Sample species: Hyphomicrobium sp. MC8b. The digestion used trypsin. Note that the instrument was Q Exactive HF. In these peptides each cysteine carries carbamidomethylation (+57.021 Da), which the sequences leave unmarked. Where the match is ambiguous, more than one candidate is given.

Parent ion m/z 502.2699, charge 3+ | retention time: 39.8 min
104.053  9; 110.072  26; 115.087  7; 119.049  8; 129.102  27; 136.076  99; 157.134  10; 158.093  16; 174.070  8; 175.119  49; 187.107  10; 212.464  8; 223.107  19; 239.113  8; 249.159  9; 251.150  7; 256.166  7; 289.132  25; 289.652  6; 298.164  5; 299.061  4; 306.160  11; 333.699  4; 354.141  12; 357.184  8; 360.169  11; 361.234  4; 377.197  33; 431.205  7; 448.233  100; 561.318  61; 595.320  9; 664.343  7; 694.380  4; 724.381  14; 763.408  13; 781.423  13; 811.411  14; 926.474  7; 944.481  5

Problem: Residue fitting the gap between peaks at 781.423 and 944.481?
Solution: The distance between the peaks is 163.058, which fits the residue mass of tyrosine (Y), 163.063.

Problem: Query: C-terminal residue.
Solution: Arginine, R.

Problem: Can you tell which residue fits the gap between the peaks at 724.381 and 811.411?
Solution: A gap of 87.030 fits serine (S), residue mass 87.032.

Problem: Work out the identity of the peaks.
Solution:
ion	m/z
imm(M)	104.05
imm(H)	110.07
imm(Y)	136.08
y1-17	158.09
y1	175.12
internal VS	187.11
internal HT	239.11
internal LH	251.15
internal LAA	256.17
y2-17	289.13
b5-17^2+	289.65
b5^2+	298.16
y2	306.16
internal HTD	354.14
y3-17	360.17
b3-18	361.23
y3	377.20
y4-17	431.21
y4	448.23
y5	561.32
b5	595.32
y6	724.38
b7-18	763.41
b7	781.42
y7	811.41
b8-18	926.47
b8	944.48

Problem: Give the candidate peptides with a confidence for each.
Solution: KLHTDVSYLAAMR (prob. 99%)

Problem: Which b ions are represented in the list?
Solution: b5, b7 and b8.

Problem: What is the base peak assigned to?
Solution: m/z 448.233 is labelled y4, which refers to the last 4 residues (AAMR), charge 1+.